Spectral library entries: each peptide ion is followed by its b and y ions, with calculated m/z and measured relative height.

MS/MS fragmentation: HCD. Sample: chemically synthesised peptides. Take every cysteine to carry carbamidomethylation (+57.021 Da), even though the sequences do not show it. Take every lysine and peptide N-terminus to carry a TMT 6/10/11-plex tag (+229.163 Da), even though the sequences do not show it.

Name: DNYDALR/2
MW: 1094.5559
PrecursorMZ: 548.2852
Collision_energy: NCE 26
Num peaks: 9
175.12 32 y1
288.20 2 y2
345.20 14 b1
359.24 85 y3
459.24 3 b2
737.33 100 b4
751.37 14 y6
808.37 32 b5
921.45 33 b6

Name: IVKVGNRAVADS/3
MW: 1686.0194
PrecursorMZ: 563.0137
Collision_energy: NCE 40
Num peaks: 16
106.05 20 y1
221.08 33 y2
292.11 10 y3
343.25 100 b1
400.29 97 b3^2
442.32 33 b2
449.83 87 b4^2
478.34 47 b5^2
535.36 57 b6^2
623.36 23 y10^2
648.93 7 b8^2
672.89 77 y11^2
698.46 13 b9^2
732.36 7 y7
789.38 33 y8
888.45 30 y9

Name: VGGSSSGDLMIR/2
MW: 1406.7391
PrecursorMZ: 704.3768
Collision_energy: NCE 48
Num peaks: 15
175.12 98 y1
288.20 14 y2
329.24 29 b1
386.26 15 b2
419.24 11 y3
443.28 11 b3
530.31 16 b4
532.33 85 y4
617.35 13 b5
704.38 11 y6
761.40 9 b7
791.41 3 y7
876.43 100 b8
989.51 8 b9
1079.52 7 y11

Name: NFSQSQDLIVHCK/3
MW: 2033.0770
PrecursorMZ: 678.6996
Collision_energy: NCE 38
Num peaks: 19
337.19 57 y3^2
344.21 12 b1
376.28 79 y1
386.72 9 y4^2
443.26 4 y5^2
491.28 20 b2
499.80 3 y6^2
536.31 100 y2
578.31 25 b3
673.37 85 y3
706.37 39 b4
772.43 43 y4
793.40 15 b5
885.52 7 y5
921.46 6 b6
1036.49 70 b7
1149.57 24 b8
1262.66 7 b9
1361.73 4 b10

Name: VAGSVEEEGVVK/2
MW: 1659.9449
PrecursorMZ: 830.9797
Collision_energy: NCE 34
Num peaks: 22
329.24 96 b1
376.28 100 y1
400.28 44 b2
457.30 18 b3
475.34 41 y2
544.33 25 b4
574.41 6 y3
631.43 26 y4
643.40 13 b5
760.48 11 y5
772.44 15 b6
889.52 9 y6
901.48 10 b7
1018.56 8 y7
1030.53 9 b8
1087.55 10 b9
1117.63 3 y8
1186.62 8 b10
1204.66 2 y9
1261.68 4 y10
1285.68 3 b11
1332.72 3 y11

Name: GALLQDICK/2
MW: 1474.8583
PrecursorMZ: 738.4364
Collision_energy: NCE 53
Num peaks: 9
287.19 60 b1
358.23 100 b2
376.28 9 y1
471.31 51 b3
536.31 10 y2
584.40 11 b4
649.39 4 y3
712.46 3 b5
827.48 8 b6

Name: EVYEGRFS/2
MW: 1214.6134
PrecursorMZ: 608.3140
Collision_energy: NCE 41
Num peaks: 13
106.05 4 y1
253.12 26 y2
359.21 85 b1
409.22 4 y3
458.28 100 b2
466.24 71 y4
482.26 45 b6^2
595.28 10 y5
621.34 83 b3
750.39 67 b4
758.35 25 y6
807.41 42 b5
857.42 52 y7

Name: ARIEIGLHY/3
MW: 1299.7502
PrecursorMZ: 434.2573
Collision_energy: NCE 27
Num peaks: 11
182.08 8 y1
229.16 1 b2^2
319.14 6 y2
350.22 2 b4^2
435.27 16 b6^2
489.25 2 y4
491.82 100 b7^2
560.35 19 b8^2
602.33 2 y5
869.54 6 b6
982.62 7 b7

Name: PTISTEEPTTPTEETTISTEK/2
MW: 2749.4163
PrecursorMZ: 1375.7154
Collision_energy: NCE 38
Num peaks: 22
376.28 81 y1
428.27 87 b2
505.32 36 y2
541.35 71 b3
606.37 34 y3
628.39 50 b4
693.40 87 y4
729.43 28 b5
806.48 21 y5
858.48 75 b6
907.53 20 y6
987.52 100 b7
1008.58 17 y7
1084.57 7 b8
1137.62 9 y8
1185.62 12 b9
1266.66 4 y9
1286.67 16 b10
1367.71 12 y10
1464.76 21 y11
1565.81 3 y12
1763.91 5 y14